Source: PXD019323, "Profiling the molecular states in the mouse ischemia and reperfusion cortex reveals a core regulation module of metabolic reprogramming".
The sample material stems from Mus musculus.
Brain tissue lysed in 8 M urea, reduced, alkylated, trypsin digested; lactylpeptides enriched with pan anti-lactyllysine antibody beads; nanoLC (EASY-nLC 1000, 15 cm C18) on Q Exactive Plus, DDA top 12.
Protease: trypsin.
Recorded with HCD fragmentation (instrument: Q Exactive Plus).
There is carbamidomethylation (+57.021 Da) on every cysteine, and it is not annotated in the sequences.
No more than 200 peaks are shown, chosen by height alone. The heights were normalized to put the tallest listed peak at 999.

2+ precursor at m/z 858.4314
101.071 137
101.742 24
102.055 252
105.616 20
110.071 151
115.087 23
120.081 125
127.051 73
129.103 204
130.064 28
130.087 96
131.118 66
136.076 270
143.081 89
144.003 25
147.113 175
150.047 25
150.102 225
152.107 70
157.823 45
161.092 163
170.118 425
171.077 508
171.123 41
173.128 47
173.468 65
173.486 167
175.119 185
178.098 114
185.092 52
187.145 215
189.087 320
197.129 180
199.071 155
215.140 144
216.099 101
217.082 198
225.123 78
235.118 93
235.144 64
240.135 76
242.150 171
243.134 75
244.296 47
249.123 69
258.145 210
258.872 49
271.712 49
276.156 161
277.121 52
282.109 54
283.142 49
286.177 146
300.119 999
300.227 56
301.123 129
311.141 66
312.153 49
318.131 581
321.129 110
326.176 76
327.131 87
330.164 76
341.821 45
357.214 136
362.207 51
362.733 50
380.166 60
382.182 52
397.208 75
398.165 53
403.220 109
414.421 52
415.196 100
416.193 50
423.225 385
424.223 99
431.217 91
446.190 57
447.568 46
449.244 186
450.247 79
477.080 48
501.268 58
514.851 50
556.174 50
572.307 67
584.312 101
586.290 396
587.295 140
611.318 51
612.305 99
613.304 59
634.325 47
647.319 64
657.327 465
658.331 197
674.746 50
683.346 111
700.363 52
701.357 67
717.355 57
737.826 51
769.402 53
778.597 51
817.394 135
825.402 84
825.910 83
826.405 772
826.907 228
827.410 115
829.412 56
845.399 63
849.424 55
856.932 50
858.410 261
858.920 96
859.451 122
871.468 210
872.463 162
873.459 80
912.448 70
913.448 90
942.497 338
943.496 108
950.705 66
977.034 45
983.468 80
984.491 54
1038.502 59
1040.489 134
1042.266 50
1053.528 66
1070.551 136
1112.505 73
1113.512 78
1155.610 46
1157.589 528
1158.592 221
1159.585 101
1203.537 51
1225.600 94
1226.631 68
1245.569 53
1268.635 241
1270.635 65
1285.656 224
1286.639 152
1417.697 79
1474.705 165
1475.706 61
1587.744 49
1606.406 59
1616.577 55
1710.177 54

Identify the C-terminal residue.
That is lysine (K).

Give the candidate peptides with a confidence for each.
TSEIQSQAK[+86.0368]AYFEK (confidence 90%)

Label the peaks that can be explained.
101.07	imm Q
102.06	imm E
120.08	imm F
129.10	y1-H2O
130.09	y1-NH3
136.08	imm Y
147.11	y1
161.09	a2
171.08	b2-H2O
189.09	b2
199.07	int SE-H2O
215.14	int EI-CO
216.10	int QS
217.08	int SE
225.12	int EI-H2O
242.15	int IQ
243.13	int EI
249.12	int FE-CO
258.15	y2-H2O
276.16	y2
277.12	int FE
286.18	int AK[+86.0368]
300.12	b3-H2O
301.12	b3-H2O isotope
311.14	int YF
318.13	b3
357.21	int AK[+86.0368]A
403.22	a4
415.20	int QSQA
423.23	y3
431.22	b4
449.24	int K[+86.0368]AY
450.25	int K[+86.0368]AY isotope
501.27	int SQAK[+86.0368]
586.29	y4
587.30	y4 isotope
634.33	y10-H2O++
647.32	b11++
657.33	y5
658.33	y5 isotope
845.40	b8
849.42	precursor-H2O++
871.47	y6
942.50	y7
943.50	y7 isotope
1053.53	y8-NH3
1070.55	y8
1157.59	y9
1158.59	y9 isotope
1159.59	y9 2nd isotope
1268.64	y10-NH3
1285.66	y10